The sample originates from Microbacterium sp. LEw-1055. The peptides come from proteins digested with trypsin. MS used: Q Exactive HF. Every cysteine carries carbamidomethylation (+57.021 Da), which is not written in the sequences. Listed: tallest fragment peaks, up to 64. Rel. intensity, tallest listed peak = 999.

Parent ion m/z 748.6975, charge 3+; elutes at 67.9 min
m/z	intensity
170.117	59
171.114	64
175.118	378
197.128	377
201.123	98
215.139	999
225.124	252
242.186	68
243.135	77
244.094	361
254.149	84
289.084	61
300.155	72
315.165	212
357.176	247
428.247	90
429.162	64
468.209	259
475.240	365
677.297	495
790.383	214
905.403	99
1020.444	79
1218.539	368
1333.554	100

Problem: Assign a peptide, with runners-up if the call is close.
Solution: ELGADLIKADPTDDISDYHR (confident, 99%)

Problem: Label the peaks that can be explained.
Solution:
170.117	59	unassigned
171.114	64	int(LG)
175.118	378	y1
197.128	377	unassigned
201.123	98	int(IS)
215.139	999	a2
225.124	252	b2-H2O
242.186	68	int(IK)
243.135	77	b2
244.094	361	int(GAD)
254.149	84	unassigned
289.084	61	unassigned
300.155	72	b3
315.165	212	int(KAD)
357.176	247	int(LGAD)
428.247	90	int(IKAD)
429.162	64	int(DPTD)
468.209	259	b5-H2O
475.240	365	y3
677.297	495	y5
790.383	214	y6
905.403	99	y7
1020.444	79	y8
1218.539	368	y10
1333.554	100	y11

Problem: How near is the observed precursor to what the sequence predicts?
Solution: From the calculated m/z, 748.6975, an error of 0.0 ppm follows.

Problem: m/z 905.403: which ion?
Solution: m/z 905.403 = y7; the last 7 residues (DISDYHR), charge 1+.

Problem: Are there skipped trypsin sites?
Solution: 1 (after K8).

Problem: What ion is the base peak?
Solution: The peak at m/z 215.139 is assigned to a2, which represents the first 2 residues (EL), charge 1+, minus CO.